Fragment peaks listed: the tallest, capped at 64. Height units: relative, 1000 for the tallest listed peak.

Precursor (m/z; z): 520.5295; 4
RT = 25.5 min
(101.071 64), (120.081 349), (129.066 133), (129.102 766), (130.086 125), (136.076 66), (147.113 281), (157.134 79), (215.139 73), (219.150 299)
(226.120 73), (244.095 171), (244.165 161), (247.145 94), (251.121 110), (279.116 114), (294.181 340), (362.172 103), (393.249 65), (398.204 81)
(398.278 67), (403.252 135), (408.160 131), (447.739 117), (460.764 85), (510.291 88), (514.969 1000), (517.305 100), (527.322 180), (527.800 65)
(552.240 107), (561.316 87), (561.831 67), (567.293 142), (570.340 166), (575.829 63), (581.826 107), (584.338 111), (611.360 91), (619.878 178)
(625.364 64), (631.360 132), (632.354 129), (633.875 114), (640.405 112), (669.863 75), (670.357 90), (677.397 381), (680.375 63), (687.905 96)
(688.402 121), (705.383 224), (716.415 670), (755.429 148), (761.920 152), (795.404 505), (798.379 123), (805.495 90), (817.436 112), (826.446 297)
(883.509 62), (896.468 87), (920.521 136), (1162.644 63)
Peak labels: 561.316 -> y4, 632.354 -> y5 +A, 795.404 -> y6 +Y, 398.204 -> y6++, 896.468 -> y7 +T, 669.863 -> y11++, 705.383 -> y12++ +A, 761.920 -> y13++ +I, 826.446 -> y14++ +E, 129.066 -> b2 +AG, 244.095 -> b3 +D, 817.436 -> y14-H2O++, 101.071 -> a2, 136.076 -> Imm-Y
Putative peptide: AGDAIEIAGKEKTYATVWR, 0.99
Intensity explained: 20%; Observed mass: 2078.089 Da
Likely also present: KGLVEIDKGNIVFK (3+), giving 147.113 -> y1, 294.181 -> y2, 393.249 -> y3, 398.278 -> b4, 527.322 -> b5, 640.405 -> b6, 677.397 -> y6, 755.429 -> b7, 805.495 -> y7, 920.521 -> y8, 1162.644 -> y10

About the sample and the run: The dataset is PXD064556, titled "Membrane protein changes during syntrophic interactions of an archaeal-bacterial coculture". The study's record names Nitratidesulfovibrio vulgaris str. Hildenborough and Methanococcus maripaludis S2. The sample: treatment: monoculture; material: whole cells; medium: CCMA medium, anaerobic, 37 °C; time: stationary phase. Enzymatic digestion was performed using trypsin. Spectra were recorded on Orbitrap Exploris 480 using HCD fragmentation.